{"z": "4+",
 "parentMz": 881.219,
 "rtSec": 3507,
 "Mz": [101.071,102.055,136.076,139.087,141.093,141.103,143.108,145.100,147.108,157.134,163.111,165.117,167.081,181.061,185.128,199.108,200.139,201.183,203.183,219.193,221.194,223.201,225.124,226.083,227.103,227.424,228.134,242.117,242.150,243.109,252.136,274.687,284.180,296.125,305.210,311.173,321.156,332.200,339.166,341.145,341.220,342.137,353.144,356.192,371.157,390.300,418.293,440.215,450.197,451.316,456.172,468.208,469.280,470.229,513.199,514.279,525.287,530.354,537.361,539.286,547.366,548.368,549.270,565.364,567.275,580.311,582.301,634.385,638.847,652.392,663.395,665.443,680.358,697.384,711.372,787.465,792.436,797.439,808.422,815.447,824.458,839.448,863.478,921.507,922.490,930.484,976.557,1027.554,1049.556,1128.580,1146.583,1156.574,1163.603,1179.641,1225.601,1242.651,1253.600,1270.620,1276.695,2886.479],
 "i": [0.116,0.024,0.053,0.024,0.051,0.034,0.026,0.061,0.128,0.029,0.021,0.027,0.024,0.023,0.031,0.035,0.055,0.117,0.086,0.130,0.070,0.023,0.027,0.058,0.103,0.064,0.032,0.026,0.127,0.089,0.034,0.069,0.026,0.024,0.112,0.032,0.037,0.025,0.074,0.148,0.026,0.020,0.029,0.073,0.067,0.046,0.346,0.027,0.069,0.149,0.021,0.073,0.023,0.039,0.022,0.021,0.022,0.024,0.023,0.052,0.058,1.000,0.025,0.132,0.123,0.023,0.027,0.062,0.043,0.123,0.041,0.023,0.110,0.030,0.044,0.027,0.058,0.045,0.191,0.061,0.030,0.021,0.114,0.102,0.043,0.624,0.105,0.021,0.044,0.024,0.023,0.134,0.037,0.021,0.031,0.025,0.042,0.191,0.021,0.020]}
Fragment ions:
451.316 → y1
548.368 → y2
274.687 → y2^2
663.395 → y3
332.200 → y3^2
792.436 → y4
863.478 → y5
976.557 → y6
418.293 → b1
565.364 → b2
652.392 → b3
815.447 → b4
930.484 → b5
1156.574 → b7
1270.620 → b8
530.354 → y2-18
634.385 → b3-18
797.439 → b4-18
1253.600 → b8-17
390.300 → a1
537.361 → a2
787.465 → a4
1128.580 → a7
157.134 → internal LA-28
185.128 → internal LA
199.108 → internal PE-28
200.139 → internal NI-28
227.103 → internal PE
228.134 → internal NI
242.150 → internal LQ
243.109 → internal QN
339.166 → internal PPGS
341.145 → internal PEN
356.192 → internal IQN
371.157 → internal PGSE
456.172 → internal DPEN
468.208 → internal PPGSE
513.199 → internal FSYD
567.275 → internal PPGSEV
101.071 → Imm-Q
102.055 → Imm-E
136.076 → Imm-Y
305.210 → intact tag
Candidates: {"[iTRAQ8plex]-IFSYDPENPPGSEVLQIQNILAEDPK[iTRAQ8plex]": "near certain, 99%"}
Modifications: an iTRAQ 8-plex tag on the N-terminus and an iTRAQ 8-plex tag on K26
Theoretical neutral mass: 3520.8551 Da
Bond coverage: 13 of 25
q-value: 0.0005
Order not shown by the fragments: P6-E7, P9-I20

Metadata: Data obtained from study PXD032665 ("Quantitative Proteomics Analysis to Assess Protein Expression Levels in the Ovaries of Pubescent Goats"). The biological source of the sample is Capra hircus. Conditions of this sample: strain: Anhui white goat; material: ovary; itraq mix: prepubertal and pubertal ovaries. Protease: trypsin. Spectra from Q Exactive HF.